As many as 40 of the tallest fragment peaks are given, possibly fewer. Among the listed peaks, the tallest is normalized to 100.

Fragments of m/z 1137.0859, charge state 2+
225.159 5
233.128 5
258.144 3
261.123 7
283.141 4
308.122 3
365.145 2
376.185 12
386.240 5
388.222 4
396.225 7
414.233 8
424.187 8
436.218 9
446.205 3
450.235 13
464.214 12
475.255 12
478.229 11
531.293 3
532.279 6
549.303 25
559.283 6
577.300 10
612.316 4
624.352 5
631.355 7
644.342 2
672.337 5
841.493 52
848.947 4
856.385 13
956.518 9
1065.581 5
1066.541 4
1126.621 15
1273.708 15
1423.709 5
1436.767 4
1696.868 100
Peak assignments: PY-28 internal (233.13), SGI internal (258.14), PY internal (261.12), GYS internal (308.12), GYSG internal (365.15), PYY internal (424.19), a5 (436.22), b5-18 (446.21), b5 (464.21), a6 (549.30), b6-18 (559.28), b6 (577.30), PIWQV internal (624.35), y5 (631.36), y7 (841.49), y14^2 (848.95), y8 (956.52), y10 (1126.62), y11 (1273.71), y12 (1436.77), y14 (1696.87)
Peptide call: VGYSGIPYYFGLDPIWQVAK
Est. probability: 90%
Next best: nothing close
PTMs: none; Precursor mass error: +0.2 ppm; Bonds covered: 8 of 19; Observed mass: 2272.157 Da; Residues whose order the peaks leave open: V1-G5, P7-Y8, G11-L12, P14-I15, W16-K20

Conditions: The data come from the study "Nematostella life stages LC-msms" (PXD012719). Material from Nematostella vectensis was analysed. The proteins had been digested by trypsin. The mass spectrometer was Q Exactive. Processing: isotope clusters collapsed and converted to charge 1; other peaks left as measured.